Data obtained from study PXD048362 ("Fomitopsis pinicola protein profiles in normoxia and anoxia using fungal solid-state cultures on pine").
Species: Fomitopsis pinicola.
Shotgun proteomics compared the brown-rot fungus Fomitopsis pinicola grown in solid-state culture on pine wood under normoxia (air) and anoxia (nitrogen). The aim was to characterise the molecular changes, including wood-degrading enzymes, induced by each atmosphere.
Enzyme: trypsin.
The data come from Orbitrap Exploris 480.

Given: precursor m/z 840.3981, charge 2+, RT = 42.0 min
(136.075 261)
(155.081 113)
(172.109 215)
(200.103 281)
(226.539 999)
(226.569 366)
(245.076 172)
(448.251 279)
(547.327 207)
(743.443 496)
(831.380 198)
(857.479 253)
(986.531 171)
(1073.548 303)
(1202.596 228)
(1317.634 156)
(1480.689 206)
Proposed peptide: QAYDESENPVVSSVR
How sure: 99%
Competing matches: none in contention
Chemical formula: C70H110N20O28
Error: +1.1 ppm
Intensity explained: 70%
Backbone bonds with an ion: 9 of 14
Protein: Mitochondrial import inner membrane translocase subunit TIM44 (FOMPIDRAFT_1121152, S8ECS0)
Observed mass: 1678.782 Da
Peak labels:
* 136.075 = imm Y
* 172.109 = a2
* 200.103 = b2
* 245.076 = int. DE
* 448.251 = y4
* 547.327 = y5
* 743.443 = y7
* 831.380 = precursor-H2O++
* 857.479 = y8
* 986.531 = y9
* 1073.548 = y10
* 1202.596 = y11
* 1317.634 = y12
* 1480.689 = y13